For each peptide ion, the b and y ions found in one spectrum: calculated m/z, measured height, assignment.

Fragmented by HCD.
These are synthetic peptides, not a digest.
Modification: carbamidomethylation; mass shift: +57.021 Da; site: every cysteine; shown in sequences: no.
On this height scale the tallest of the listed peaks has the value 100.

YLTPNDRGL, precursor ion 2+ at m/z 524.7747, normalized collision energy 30
[132.102:3] = y1|[277.155:55] = b2|[336.177:37] = y6²⁺|[345.224:5] = y3|[378.202:23] = b3|
[386.701:35] = y7²⁺|[459.227:1] = b8²⁺|[460.251:2] = y4|[574.294:8] = y5|[671.347:100] = y6|
[772.395:75] = y7|[885.479:6] = y8

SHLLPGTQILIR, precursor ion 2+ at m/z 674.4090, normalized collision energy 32
[175.119:3] = y1|[225.098:53] = b2|[338.182:72] = b3|[449.279:2] = y8²⁺|[451.266:13] = b4|
[630.893:1] = y11²⁺|[800.499:3] = y7|[897.552:100] = y8|[1010.636:25] = y9|[1123.720:23] = y10

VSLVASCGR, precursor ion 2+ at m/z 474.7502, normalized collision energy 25
[187.108:17] = b2|[232.140:1] = y2|[300.192:23] = b3|[325.158:3] = y6²⁺|[381.700:11] = y7²⁺|
[392.171:5] = y3|[399.260:8] = b4|[425.216:2] = y8²⁺|[470.297:2] = b5|[479.203:29] = y4|
[550.240:100] = y5|[649.309:52] = y6|[762.393:22] = y7|[849.425:16] = y8

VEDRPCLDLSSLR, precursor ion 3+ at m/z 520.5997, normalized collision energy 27
[175.119:2] = y1|[229.118:15] = b2|[288.179:2] = y5²⁺|[375.235:7] = y3|[379.169:7] = b6²⁺|
[435.711:3] = b7²⁺|[462.267:32] = y4|[493.224:10] = b8²⁺|[500.246:3] = b4|[530.776:2] = y9²⁺|
[549.766:3] = b9²⁺|[575.351:19] = y5|[608.827:10] = y10²⁺|[666.340:98] = y11²⁺|[690.378:18] = y6|
[730.862:100] = y12²⁺|[757.330:16] = b6|[803.462:4] = y7|[870.414:3] = b7|[985.441:13] = b8|
[1060.546:2] = y9

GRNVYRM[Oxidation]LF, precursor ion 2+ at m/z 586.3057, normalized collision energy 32
[166.086:73] = y1|[214.130:50] = b2|[279.170:23] = y2|[328.173:27] = b3|[373.706:100] = b6²⁺|
[427.241:23] = b4|[447.224:39] = b7²⁺|[503.766:29] = b8²⁺|[557.795:33] = y8²⁺|[590.305:35] = b5|
[745.370:39] = y5|[746.406:12] = b6|[844.439:18] = y6|[958.482:40] = y7

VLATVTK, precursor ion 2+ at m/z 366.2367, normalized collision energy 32
[147.113:23] = y1|[213.160:24] = b2|[248.160:100] = y2|[284.197:1] = b3|[347.229:29] = y3|
[385.245:3] = b4|[448.277:27] = y4|[519.314:98] = y5|[632.398:47] = y6

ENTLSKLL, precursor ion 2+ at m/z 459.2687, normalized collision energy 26
[132.102:51] = y1|[244.093:20] = b2|[245.186:33] = y2|[337.726:7] = y6²⁺|[345.140:10] = b3|
[373.281:23] = y3|[458.225:2] = b4|[460.313:100] = y4|[545.257:2] = b5|[573.397:32] = y5|
[673.352:5] = b6|[674.445:39] = y6|[786.436:15] = b7|[788.488:6] = y7